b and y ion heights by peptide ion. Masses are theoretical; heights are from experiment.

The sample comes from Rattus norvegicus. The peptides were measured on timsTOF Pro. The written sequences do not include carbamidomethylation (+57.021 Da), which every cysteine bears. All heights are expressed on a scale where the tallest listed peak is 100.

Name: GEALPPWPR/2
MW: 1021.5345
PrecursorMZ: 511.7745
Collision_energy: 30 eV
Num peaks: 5
258.108 100 b3
555.304 48 y4
652.357 85 y5
765.441 33 y6
836.478 20 y7

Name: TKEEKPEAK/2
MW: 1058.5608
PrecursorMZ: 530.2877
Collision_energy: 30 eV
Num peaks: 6
444.245 64 y4
488.235 100 b4
572.340 68 y5
830.425 76 y7
842.425 89 b7
913.463 29 b8

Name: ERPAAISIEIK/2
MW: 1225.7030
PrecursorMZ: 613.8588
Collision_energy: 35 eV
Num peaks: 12
260.197 77 y2
286.151 100 b2
383.204 34 b3
525.278 50 b5
589.356 34 y5
638.362 69 b6
725.394 73 b7
773.477 41 y7
838.478 79 b8
941.567 41 y9
967.521 59 b9
1080.605 19 b10

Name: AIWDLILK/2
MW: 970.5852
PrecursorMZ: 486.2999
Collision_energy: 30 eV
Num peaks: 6
260.197 53 y2
486.365 50 y4
599.319 54 b5
601.392 37 y5
787.471 100 y6
900.555 39 y7

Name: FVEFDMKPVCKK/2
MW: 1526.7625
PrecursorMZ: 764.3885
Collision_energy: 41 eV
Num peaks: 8
376.187 74 b3
631.360 100 y5
638.282 26 b5
759.455 63 y6
890.495 88 y7
1005.522 68 y8
1152.590 49 y9
1281.633 24 y10